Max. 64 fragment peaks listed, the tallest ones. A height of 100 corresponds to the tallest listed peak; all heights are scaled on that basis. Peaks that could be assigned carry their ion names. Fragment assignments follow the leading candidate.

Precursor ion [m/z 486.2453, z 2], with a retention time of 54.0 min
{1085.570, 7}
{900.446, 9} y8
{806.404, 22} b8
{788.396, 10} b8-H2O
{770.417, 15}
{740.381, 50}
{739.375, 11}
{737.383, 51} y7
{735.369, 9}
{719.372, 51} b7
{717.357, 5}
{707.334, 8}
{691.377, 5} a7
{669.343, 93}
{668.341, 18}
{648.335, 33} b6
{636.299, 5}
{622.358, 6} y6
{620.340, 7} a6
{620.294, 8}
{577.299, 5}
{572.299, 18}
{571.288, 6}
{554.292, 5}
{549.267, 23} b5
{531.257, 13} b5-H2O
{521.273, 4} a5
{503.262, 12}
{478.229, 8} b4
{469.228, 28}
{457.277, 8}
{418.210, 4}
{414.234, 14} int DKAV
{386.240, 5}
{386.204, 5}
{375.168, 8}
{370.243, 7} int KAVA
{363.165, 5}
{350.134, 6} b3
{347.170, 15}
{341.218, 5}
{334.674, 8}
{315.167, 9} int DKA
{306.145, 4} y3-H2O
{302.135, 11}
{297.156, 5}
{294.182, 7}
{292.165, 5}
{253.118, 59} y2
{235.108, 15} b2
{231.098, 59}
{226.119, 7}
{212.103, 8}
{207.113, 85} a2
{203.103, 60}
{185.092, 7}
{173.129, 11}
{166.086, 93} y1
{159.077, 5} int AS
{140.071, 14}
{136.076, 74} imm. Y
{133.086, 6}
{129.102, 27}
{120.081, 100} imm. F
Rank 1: AYDKAVASF
Certainty: 0.99
Modifications: none
Chemical formula: C45H66N10O14
Theoretical neutral mass: 970.4760 Da
Precursor error: +0.1 ppm
Bond coverage: 8 of 8
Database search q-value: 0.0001
Species: Homo sapiens
Probably co-isolated: TEAPGGYKF (2+), giving 231.098: b2, 294.182: y2, 302.135: b3, 571.288: y5, 668.341: y6, 739.375: y7

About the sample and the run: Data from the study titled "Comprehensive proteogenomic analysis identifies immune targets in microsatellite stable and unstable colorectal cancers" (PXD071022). Organism: Homo sapiens. No protease was added before measurement. Acquired on Orbitrap Ascend.